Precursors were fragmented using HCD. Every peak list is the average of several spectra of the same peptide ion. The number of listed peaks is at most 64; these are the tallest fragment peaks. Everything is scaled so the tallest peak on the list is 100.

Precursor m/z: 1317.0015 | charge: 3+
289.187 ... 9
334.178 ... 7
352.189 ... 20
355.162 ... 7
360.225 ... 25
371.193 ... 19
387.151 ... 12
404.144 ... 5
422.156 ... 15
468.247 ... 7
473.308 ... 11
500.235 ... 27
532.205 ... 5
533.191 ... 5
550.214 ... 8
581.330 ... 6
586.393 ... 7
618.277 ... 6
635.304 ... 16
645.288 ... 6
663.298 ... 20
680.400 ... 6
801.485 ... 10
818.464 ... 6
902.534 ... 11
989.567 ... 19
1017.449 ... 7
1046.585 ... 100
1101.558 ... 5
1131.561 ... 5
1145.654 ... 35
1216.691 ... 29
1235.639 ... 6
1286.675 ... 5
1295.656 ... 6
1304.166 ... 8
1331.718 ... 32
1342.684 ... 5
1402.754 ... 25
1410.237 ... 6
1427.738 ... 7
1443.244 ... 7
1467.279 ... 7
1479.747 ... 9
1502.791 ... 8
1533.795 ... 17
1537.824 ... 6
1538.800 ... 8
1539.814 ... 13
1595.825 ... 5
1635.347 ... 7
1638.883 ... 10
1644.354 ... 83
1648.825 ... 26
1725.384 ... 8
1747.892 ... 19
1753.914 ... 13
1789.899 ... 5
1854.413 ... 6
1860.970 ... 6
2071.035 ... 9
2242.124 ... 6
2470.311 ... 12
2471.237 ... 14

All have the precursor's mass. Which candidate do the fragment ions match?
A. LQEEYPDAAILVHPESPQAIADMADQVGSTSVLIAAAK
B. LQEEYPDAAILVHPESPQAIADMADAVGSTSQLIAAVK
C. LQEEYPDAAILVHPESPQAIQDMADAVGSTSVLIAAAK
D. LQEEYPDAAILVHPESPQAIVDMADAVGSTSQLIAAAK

Option D. Count of matched b and y ions: 23 for A, 19 for B, 21 for C and 30 for D.

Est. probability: 99%
Fragment assignments:
1046.585,y11
1145.654,y12
1331.718,y14
1216.691,y13
500.235,b4
1648.825,y17
1402.754,y15
360.225,y4
663.298,b5
989.567,y10
371.193,b3
1747.892,y18
1533.795,y16
635.304,a5
422.156,internal EEY
387.151,internal QEE
473.308,y5
902.534,y9
801.485,y8
289.187,y3
1479.747,b13
2071.035,b19-H2O
550.214,internal QEEY
1725.384,y34++
1304.166,y26++
586.393,y6
1017.449,b9
1635.347,y33-NH3++
355.162,internal PDAA
468.247,internal PDAAI
581.330,internal PDAAIL
1410.237,y28++
645.288,b5-H2O
1295.656,y26-NH3++
1235.639,y25++
1860.970,y19
1854.413,y36++
1537.824,y31++
404.144,internal EEY-H2O
1101.558,b20++
1789.899,y35++
1342.684,b12